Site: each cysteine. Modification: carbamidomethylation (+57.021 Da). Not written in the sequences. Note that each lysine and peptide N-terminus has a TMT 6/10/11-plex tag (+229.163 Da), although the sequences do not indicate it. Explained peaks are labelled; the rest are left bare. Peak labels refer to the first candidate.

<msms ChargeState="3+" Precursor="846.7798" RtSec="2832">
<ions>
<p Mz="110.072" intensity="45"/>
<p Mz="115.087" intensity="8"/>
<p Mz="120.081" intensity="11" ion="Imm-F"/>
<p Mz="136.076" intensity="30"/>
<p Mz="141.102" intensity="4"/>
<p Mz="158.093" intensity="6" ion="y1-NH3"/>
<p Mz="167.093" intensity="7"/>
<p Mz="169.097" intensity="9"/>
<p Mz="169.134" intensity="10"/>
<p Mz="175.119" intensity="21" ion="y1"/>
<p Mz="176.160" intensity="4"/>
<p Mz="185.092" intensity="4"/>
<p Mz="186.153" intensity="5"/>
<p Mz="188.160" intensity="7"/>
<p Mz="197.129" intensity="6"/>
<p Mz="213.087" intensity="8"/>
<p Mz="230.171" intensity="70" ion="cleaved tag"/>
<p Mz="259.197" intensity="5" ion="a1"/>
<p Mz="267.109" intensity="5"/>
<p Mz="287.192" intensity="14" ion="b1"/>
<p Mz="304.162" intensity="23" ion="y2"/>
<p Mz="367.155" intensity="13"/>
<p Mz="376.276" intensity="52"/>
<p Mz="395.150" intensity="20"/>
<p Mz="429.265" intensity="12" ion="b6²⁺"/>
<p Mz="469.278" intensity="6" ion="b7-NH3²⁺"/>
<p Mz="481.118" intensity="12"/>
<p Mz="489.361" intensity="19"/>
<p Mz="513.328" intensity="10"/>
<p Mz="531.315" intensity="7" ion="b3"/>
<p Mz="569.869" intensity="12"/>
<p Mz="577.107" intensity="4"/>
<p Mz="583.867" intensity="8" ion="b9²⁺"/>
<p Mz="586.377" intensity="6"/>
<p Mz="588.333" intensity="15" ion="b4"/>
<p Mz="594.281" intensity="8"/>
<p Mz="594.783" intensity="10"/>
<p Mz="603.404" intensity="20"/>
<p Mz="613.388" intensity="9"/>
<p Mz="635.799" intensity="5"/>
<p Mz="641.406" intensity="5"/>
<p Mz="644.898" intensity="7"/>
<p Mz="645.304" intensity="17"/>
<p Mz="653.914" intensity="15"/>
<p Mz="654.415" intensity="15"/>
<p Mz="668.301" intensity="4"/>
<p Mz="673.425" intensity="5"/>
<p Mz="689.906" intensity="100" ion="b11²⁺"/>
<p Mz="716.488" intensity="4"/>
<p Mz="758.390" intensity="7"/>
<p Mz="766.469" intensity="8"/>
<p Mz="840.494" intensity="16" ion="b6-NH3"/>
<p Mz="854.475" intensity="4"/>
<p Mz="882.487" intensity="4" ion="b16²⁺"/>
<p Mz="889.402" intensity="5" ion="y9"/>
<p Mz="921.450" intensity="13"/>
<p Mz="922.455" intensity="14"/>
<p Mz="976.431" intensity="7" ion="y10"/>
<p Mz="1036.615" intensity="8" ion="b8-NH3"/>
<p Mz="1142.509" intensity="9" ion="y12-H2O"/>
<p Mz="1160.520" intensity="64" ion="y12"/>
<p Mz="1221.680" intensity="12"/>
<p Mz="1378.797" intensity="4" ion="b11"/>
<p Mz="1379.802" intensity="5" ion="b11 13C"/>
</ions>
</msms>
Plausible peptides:
* GPFGLRPVLPDPSSGGPSASEER	0.99
Calculated mass: 2537.3077 Da | Precursor mass error: +3.9 ppm | Share of listed intensity explained: 47% | Backbone bonds with an ion: 11 of 22 | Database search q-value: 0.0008

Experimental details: Source organism: Mus musculus. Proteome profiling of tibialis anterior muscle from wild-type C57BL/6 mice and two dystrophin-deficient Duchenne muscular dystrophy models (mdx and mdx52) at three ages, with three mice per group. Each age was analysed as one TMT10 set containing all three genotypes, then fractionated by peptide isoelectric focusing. Recorded for this sample: strain: C57BL/6 background; material: tibialis anterior muscle; health: mixed: healthy and Duchenne muscular dystrophy models; time: 16 weeks of age; multiplexed genotypes: wild type, mdx, mdx52 (3 mice each); fraction: IEF fraction 64. The sample was digested using trypsin. These are HCD spectra acquired on Q Exactive.